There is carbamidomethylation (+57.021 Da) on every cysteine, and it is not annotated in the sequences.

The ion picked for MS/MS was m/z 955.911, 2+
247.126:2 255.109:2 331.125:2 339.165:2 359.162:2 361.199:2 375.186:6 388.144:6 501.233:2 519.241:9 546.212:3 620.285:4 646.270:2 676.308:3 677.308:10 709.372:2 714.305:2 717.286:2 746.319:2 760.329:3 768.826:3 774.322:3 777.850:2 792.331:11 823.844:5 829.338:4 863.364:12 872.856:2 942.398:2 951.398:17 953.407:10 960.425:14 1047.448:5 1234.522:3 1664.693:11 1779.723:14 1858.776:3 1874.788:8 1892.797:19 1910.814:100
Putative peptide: RFGEADGMSPADGTGSQDL
Reliability: confident
Modified residues: none | Chemical formula: C77H119N23O32S | Explained intensity: 79% | Protein's organism: Akkermansia muciniphila | Order not shown by the fragments: R1-G3, E4-D6, G7-M8, G15-S16
Assigned peaks: y2 (247.126), y3 (375.186), y5 (519.241), y6 (620.285), y7 (677.308), y8 (792.331), y9 (863.364), y10 (960.425), y11 (1047.448), b3 (361.199), b6 (676.308), b9 (951.398), b12 (1234.522), b13^2+ (646.270), b16^2+ (768.826), b17 (1664.693), b18 (1779.723), y5-H2O (501.233), y8-H2O (774.322), y10-H2O (942.398), b17-H2O^2+ (823.844), precursor (1910.814), SQD internal (331.125), GSQD internal (388.144)

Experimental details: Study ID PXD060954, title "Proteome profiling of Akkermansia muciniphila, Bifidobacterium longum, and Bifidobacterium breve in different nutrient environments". Sample organism: Akkermansia muciniphila ATCC BAA-835. Cell pellets lysed in 8 M urea, reduced, FASP alkylation and trypsin digestion, C18 ZipTip desalting; nanoElute C18 (25 cm Aurora) separation on a timsTOF Pro in positive DDA-PASEF mode; spectral counting (NSAF) quantification. Sample details: strain: ATCC BAA-835; treatment: monoculture; medium: BHI base medium; material: cell pellet; time: 24 h. Enzyme: trypsin. Note that the instrument was timsTOF Pro.